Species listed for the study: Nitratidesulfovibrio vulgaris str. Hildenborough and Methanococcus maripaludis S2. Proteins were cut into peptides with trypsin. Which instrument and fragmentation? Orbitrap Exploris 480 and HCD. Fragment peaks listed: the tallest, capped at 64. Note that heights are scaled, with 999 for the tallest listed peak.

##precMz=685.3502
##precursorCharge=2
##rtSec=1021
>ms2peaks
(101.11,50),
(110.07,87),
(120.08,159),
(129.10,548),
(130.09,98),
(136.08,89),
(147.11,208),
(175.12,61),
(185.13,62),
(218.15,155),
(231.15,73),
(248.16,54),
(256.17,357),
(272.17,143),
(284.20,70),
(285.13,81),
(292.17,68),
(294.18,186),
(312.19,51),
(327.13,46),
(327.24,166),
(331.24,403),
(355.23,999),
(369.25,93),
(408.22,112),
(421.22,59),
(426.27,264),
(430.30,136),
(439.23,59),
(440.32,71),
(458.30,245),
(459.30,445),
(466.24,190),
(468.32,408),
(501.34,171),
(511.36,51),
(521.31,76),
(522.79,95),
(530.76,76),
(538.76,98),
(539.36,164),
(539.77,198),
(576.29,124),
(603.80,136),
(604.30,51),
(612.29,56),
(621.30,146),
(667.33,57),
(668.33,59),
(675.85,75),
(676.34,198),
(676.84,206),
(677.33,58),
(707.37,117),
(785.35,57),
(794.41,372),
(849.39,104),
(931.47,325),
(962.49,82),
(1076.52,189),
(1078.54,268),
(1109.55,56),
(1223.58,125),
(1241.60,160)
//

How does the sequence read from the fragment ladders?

The precursor sits at m/z 685.3502 with charge 2+, so the neutral mass is 1368.686 Da.

Starting from water plus a proton (19.018), the y series reads from the C-terminus:
y1 147.11: +128.09 = K
y2 294.18: +147.07 = F
y3 408.22: +114.04 = N
y4 521.31: +113.09 = L/I
y 707.37: +186.06 = a gap (could be W, or A + D, or E + G, in either order)
y 794.41: +87.04 = S
y 931.47: +137.06 = H
y 1078.54: +147.07 = F
y 1241.60: +163.06 = Y
Last y ion to whole peptide (MH+): 128.09 = K

Stepping through the b ions from the N-terminus, beginning from a proton (1.007):
b2 292.17: +291.16 = a gap (could be K + Y, in either order)
b3 439.23: +147.06 = F
b4 576.29: +137.06 = H
b 849.39: +273.10 = a gap (could be S + W, in either order)
b 962.49: +113.10 = L/I
b 1076.52: +114.03 = N
b 1223.58: +147.06 = F
Mass difference, last b ion to MH+ minus H2O: 128.10 = K

These singly charged ions give only part of the sequence: KYFHS<gap 186.06>LNFK. L stands for leucine or isoleucine, which have the same mass.

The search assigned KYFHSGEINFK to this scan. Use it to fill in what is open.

186.06: GE, 186.064 by calculation
Whole peptide: calculated 1368.683 Da, measured 1368.686.

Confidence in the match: 99%
Assignments: [(101.11, "a1"), (110.07, "immonium H"), (120.08, "immonium F"), (129.10, "y1-H2O"), (130.09, "y1-NH3"), (136.08, "immonium Y"), (147.11, "y1"), (285.13, "internal FH"), (292.17, "b2"), (294.18, "y2"), (408.22, "y3"), (421.22, "b3-H2O"), (439.23, "b3"), (466.24, "y8^2"), (521.31, "y4"), (530.76, "y9-H2O^2"), (538.76, "b9^2"), (539.77, "y9^2"), (576.29, "b4"), (612.29, "b10^2"), (621.30, "y10^2"), (676.34, "precursor-H2O^2"), (676.84, "precursor-NH3^2"), (707.37, "y6"), (794.41, "y7"), (849.39, "b7"), (931.47, "y8"), (962.49, "b8"), (1076.52, "b9"), (1078.54, "y9"), (1223.58, "b10"), (1241.60, "y10")]